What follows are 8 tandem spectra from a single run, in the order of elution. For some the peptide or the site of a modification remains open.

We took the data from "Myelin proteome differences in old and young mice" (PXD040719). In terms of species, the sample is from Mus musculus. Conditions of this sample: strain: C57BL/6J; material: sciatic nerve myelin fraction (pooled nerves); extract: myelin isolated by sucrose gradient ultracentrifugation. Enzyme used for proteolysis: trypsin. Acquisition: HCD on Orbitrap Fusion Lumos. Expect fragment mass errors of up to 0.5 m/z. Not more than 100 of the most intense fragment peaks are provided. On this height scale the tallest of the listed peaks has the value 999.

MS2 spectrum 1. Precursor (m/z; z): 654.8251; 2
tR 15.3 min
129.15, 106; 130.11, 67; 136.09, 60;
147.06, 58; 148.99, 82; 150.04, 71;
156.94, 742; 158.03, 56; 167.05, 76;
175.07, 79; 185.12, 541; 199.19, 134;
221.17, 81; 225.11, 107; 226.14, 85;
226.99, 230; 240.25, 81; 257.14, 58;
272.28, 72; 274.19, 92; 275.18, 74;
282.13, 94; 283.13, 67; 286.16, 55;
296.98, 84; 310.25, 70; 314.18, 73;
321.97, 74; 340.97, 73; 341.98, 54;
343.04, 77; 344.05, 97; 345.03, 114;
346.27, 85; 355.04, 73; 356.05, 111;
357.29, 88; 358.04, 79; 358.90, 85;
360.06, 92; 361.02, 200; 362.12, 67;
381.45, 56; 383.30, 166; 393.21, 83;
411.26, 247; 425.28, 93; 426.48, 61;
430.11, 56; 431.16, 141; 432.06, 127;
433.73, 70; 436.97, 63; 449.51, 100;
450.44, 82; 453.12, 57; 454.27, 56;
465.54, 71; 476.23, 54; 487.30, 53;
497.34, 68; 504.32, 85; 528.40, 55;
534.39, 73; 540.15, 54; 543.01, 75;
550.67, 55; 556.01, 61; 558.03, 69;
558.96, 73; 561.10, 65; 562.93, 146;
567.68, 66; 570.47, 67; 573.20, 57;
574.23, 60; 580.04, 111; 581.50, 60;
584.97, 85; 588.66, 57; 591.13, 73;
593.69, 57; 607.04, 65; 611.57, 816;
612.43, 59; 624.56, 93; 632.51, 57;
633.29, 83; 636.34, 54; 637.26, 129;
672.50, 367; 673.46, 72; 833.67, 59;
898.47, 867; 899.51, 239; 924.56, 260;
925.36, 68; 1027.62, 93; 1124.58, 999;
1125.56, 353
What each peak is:
147.06: y1
275.18: y2
346.27: y3
504.32: y5
672.50: y7
898.47: y9
1027.62: y10
1124.58: y11
562.93: y11(2+)
611.57: y12(2+)
185.12: b2
282.13: b3
411.26: b4
637.26: b6
129.15: y1-18
257.14: y2-18
487.30: y5-17
167.05: b2-18
393.21: b4-18
156.94: a2
383.30: a4
673.46: y7 13C
899.51: y9 13C
1125.56: y11 13C
Proposed peptide: SPPEPEPAGTAQK
Confidence: almost certain, 99%
Backbone bonds with an ion: 9 of 12 | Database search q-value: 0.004 | Organism: Mus musculus | Specificity: one end was not made by the enzyme

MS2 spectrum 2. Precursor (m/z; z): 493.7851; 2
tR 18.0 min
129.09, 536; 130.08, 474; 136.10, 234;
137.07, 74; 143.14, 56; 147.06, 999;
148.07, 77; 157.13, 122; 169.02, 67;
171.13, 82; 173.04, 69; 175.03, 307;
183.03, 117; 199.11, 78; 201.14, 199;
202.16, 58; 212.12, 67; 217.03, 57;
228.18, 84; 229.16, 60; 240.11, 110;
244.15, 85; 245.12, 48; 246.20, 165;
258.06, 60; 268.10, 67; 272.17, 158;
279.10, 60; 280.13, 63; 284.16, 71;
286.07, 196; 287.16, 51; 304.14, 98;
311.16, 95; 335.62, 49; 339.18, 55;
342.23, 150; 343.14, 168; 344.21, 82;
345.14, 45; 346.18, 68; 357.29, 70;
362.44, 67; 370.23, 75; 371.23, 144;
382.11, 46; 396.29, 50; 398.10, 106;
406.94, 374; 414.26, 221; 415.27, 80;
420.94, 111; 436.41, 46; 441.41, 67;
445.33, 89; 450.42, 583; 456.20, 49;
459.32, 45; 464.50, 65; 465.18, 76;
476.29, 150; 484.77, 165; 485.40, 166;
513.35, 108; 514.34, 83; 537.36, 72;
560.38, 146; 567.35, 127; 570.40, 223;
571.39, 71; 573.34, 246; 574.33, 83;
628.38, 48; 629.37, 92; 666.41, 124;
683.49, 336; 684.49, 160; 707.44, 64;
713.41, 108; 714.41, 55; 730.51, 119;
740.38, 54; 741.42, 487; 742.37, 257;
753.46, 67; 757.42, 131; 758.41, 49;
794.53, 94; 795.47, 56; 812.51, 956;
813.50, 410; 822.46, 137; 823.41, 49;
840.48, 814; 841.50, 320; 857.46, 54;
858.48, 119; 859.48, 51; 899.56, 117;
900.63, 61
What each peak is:
246.20: y2
414.26: y4
570.40: y5
683.49: y6
342.23: y6(2+)
812.51: y7
406.94: y7(2+)
899.56: y8
450.42: y8(2+)
175.03: b2
304.14: b3
573.34: b5
741.42: b7
840.48: b8
129.09: y1-18
228.18: y2-18
396.29: y4-18
666.41: y6-17
794.53: y7-18
157.13: b2-18
286.07: b3-18
822.46: b8-18
713.41: a7
147.06: a2 or y1
484.77: parent-18(2+)
415.27: y4 13C
571.39: y5 13C
574.33: b5 13C
684.49: y6 13C
742.37: b7 13C
813.50: y7 13C
841.50: b8 13C
900.63: y8 13C
Proposed peptide: SSELRPAVK
Confidence: almost certain, 99%
Backbone bonds with an ion: 7 of 8 | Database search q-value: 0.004 | Organism: Mus musculus | Specificity: one end was not made by the enzyme

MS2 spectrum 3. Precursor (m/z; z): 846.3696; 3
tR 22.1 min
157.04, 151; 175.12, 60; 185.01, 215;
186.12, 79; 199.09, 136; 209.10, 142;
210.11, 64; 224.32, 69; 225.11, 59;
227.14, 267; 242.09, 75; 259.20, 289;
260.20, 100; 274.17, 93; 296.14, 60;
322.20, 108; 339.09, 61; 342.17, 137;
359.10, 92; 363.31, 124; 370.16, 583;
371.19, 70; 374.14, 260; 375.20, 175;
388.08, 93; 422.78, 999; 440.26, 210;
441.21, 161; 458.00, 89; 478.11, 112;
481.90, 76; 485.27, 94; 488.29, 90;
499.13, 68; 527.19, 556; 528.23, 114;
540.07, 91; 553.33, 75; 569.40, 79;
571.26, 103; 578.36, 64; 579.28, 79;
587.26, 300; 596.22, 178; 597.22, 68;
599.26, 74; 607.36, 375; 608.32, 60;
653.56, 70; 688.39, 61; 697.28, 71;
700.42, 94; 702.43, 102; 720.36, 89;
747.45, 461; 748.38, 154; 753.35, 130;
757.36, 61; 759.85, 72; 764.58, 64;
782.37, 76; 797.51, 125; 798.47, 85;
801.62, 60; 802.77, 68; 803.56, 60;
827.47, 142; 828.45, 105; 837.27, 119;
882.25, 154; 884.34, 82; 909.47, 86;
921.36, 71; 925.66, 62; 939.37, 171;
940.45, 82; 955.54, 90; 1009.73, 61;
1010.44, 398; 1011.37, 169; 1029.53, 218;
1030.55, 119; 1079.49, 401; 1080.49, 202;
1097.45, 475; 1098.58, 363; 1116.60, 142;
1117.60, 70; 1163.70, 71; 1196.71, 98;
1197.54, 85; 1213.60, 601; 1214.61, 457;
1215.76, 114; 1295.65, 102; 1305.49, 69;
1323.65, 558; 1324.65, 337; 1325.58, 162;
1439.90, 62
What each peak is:
363.31: y3
579.28: y5
747.45: y7
422.78: y8(2+)
1029.53: y10
1116.60: y11
1213.60: y12
607.36: y12(2+)
720.36: y14(2+)
259.20: y2-17
827.47: y8-17
955.54: y9-17
702.43: b13-18(2+)
748.38: y7 13C
1214.61: y12 13C
Proposed peptide: (carb)-MEHSPEEGASPEPSGQPPATDSTR
Confidence: less likely, 30%

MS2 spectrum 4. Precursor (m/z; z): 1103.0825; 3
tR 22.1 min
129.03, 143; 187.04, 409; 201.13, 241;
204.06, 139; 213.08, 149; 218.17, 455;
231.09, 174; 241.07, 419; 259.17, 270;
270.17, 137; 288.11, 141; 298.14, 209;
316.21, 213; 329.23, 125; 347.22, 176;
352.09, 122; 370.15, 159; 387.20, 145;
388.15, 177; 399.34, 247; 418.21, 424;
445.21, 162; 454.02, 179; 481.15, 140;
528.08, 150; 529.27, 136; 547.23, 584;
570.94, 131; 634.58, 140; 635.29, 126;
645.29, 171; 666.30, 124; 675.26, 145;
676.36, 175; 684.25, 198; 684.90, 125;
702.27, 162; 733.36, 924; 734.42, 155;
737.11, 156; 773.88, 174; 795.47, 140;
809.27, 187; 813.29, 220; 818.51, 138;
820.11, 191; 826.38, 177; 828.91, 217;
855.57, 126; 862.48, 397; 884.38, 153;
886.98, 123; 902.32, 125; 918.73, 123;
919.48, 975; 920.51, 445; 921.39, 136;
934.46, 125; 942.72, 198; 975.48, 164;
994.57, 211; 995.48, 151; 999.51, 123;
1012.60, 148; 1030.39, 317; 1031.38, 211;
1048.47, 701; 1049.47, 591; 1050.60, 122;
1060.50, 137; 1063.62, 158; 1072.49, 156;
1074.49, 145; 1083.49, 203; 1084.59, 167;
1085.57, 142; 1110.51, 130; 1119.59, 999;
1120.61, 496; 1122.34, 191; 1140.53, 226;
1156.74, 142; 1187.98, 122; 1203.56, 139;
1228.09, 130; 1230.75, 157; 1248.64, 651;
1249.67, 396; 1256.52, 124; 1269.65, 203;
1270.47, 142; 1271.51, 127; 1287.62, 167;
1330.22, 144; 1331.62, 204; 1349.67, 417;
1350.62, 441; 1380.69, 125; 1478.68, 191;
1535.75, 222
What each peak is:
218.17: y2
347.22: y3
418.21: y4
547.23: y5
676.36: y6
733.36: y7
862.48: y8
919.48: y9
1048.47: y10
1119.59: y11
1248.64: y12
1349.67: y13
1478.68: y14
1535.75: y15
187.04: b2
813.29: b7
999.51: b9
1256.52: b11
886.98: b15(2+)
329.23: y3-18
1331.62: y13-18
1030.39: b18(2+) or b10-98
734.42: y7 13C
920.51: y9 13C
1049.47: y10 13C
1120.61: y11 13C
1249.67: y12 13C
1350.62: y13 13C
Proposed peptide: EGSS(ph)EKDEGEQEEEEGETEAEGEGEEAEAK
Confidence: more likely than not, 80%
Runners-up: EGS(ph)SEKDEGEQEEEEGETEAEGEGEEAEAK - less likely, 15%
Organism: Mus musculus

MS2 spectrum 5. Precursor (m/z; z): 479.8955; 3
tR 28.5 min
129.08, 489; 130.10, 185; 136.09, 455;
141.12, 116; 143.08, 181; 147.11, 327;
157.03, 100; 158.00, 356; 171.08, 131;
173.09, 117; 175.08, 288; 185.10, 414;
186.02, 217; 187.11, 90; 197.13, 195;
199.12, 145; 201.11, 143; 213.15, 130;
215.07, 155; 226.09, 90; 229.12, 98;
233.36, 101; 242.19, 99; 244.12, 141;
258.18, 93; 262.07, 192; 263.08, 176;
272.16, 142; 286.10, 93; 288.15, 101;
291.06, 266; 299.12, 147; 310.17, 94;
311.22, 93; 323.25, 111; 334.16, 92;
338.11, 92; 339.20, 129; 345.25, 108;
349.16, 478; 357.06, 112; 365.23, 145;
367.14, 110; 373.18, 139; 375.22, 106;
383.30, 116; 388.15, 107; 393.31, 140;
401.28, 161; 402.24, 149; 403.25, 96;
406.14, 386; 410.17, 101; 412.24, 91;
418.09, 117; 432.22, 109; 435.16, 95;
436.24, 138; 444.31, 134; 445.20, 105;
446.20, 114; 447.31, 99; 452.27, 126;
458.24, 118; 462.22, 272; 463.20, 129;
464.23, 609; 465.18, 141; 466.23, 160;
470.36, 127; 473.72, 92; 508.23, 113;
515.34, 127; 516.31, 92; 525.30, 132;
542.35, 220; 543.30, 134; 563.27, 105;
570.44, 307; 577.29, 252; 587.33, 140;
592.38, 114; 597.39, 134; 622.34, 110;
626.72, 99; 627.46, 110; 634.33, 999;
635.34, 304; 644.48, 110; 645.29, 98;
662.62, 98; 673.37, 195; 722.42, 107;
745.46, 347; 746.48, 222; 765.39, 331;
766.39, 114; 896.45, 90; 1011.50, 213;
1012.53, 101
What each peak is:
147.11: y1
262.07: y2
349.16: y3
464.23: y4
577.29: y5
634.33: y6
765.39: y7
383.30: y7(2+)
896.45: y8
1011.50: y9
570.44: y10(2+)
626.72: y11(2+)
662.62: y12(2+)
299.12: b3
542.35: b5
673.37: b6
129.08: y1-18
244.12: y2-18
446.20: y4-18
525.30: b5-17
158.00: a2
465.18: y4 13C
635.34: y6 13C
766.39: y7 13C
1012.53: y9 13C
Proposed peptide: NALKN(deam)MMGLDSDK
Confidence: almost certain, 98%
Backbone bonds with an ion: 12 of 12 | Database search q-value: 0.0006 | Organism: Mus musculus

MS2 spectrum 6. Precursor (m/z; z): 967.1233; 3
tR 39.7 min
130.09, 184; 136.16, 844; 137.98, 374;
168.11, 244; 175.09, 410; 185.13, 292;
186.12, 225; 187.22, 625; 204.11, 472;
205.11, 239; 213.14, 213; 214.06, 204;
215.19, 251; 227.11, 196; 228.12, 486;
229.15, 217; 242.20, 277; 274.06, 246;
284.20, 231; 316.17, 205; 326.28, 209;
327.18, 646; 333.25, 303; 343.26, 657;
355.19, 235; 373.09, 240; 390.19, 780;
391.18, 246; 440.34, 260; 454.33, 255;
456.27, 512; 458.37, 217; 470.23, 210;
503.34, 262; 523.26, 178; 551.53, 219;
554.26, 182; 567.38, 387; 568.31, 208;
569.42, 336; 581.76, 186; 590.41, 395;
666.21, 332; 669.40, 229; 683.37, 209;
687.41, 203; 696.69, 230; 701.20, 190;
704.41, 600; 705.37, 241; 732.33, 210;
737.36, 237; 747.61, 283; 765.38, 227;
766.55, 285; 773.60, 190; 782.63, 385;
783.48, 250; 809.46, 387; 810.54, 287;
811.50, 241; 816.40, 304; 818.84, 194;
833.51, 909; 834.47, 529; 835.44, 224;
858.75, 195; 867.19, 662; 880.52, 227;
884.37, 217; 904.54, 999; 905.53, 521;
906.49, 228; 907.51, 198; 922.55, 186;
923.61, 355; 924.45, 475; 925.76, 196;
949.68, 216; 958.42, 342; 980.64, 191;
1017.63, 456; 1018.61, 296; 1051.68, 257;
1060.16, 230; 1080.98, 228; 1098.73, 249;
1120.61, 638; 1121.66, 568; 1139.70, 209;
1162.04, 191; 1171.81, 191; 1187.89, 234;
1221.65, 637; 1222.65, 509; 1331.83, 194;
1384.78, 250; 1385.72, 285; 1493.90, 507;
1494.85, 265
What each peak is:
175.09: y1
333.25: y3
390.19: y4
503.34: y5
590.41: y6
704.41: y7
833.51: y8
904.54: y9
1017.63: y10
1120.61: y11
1221.65: y12
215.19: b2
343.26: b3
456.27: b4
569.42: b5
683.37: b6
782.63: b7
228.12: y2-18
316.17: y3-17
687.41: y7-17
326.28: b3-17
880.52: b16-18(2+)
187.22: a2
1384.78: y13 or b13
136.16: imm Y
391.18: y4 13C
705.37: y7 13C
783.48: b7 13C
834.47: y8 13C
905.53: y9 13C
1018.61: y10 13C
1121.66: y11 13C
1222.65: y12 13C
Proposed peptide: TLQLLNVGEEDDGEYTCLAENSLGSAR picked at isotope +2
Confidence: almost certain, 99%
Backbone bonds with an ion: 17 of 26 | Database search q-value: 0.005

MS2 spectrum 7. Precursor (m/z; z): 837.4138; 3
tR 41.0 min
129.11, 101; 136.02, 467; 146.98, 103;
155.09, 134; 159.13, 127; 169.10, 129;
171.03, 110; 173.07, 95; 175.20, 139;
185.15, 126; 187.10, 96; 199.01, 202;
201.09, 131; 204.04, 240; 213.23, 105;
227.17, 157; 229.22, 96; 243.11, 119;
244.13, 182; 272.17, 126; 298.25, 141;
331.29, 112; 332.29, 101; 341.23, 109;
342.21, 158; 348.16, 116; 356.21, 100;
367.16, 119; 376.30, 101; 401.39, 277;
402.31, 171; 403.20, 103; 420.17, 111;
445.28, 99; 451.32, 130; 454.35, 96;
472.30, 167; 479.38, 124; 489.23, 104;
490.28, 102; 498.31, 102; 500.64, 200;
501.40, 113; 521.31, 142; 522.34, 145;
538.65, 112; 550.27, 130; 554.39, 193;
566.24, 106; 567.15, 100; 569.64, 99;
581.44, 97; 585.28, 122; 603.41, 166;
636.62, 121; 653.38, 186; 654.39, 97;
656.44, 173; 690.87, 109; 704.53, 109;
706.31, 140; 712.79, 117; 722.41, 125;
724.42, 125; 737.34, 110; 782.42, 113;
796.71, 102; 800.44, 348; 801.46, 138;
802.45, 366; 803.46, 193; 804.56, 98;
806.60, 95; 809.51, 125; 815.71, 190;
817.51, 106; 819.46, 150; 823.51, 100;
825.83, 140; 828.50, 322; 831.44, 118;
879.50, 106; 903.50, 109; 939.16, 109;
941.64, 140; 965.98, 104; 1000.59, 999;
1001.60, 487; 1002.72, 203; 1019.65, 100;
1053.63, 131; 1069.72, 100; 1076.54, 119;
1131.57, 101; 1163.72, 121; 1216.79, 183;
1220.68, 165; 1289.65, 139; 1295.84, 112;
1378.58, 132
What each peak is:
420.17: y3
521.31: y4
802.45: y7
903.50: y8
1000.59: y9
1163.72: y10
1220.68: y11
554.39: b7
653.38: b8
800.44: b9
1131.57: b12
566.24: b12(2+)
1289.65: b14
129.11: y1-18
782.42: b9-18
879.50: b10-18
831.44: parent-18(3+)
136.02: imm Y
159.13: imm W
801.46: b9 13C
803.46: y7 13C
1001.60: y9 13C
Proposed peptide: VPAGSAAVFPCMASGYPTPAITWSK picked at isotope +1
Confidence: almost certain, 99%
Backbone bonds with an ion: 11 of 24 | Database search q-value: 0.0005 | Organism: Mus musculus

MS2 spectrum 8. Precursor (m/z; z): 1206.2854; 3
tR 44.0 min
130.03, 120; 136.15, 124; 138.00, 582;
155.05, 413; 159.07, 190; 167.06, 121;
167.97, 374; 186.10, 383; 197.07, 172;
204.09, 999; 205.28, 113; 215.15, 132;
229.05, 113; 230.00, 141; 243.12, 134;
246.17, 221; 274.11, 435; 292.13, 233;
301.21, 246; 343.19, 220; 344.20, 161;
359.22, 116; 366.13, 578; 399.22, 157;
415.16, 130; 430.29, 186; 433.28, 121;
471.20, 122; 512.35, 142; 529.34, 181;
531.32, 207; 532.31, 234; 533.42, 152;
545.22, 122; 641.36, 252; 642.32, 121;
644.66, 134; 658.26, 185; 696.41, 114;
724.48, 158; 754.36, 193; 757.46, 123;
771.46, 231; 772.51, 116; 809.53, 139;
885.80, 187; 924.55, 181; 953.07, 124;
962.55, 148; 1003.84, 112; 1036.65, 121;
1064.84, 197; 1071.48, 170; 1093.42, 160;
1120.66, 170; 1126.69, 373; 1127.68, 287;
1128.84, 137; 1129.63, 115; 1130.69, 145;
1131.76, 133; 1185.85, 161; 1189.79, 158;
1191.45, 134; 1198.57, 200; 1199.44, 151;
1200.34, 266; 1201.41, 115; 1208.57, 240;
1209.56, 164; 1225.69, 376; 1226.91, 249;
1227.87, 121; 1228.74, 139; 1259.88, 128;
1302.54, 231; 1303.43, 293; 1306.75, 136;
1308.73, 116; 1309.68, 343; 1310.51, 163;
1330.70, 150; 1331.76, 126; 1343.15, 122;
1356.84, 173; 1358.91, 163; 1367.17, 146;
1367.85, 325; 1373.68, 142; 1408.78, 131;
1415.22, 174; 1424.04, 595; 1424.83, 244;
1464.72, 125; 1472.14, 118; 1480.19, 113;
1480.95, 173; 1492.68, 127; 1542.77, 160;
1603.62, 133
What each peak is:
246.17: y2
359.22: y3
430.29: y4
531.32: y5
757.46: y7
1126.69: y10
1225.69: y11
1542.77: y14
962.55: y17(2+)
1064.84: y19(2+)
1185.85: y21(2+)
1302.54: y23(2+)
1424.04: y25(2+)
1480.19: y26(2+)
229.05: b2
343.19: b3
529.34: b5
658.26: b6
771.46: b7
130.03: y1-17
754.36: b7-17
1200.34: parent-18(3+)
772.51: b7 13C
1127.68: y10 13C
Proposed peptide: IDNADELLESFLEGFHDESTQ(deam)VQLQLLTAIVK
Confidence: about even, 60%
Runners-up: IDNADELLESFLEGFHDESTQVQ(deam)LQLLTAIVK - less likely, 20%; IDNADELLESFLEGFHDESTQVQLQ(deam)LLTAIVK - less likely, 5%
Organism: Mus musculus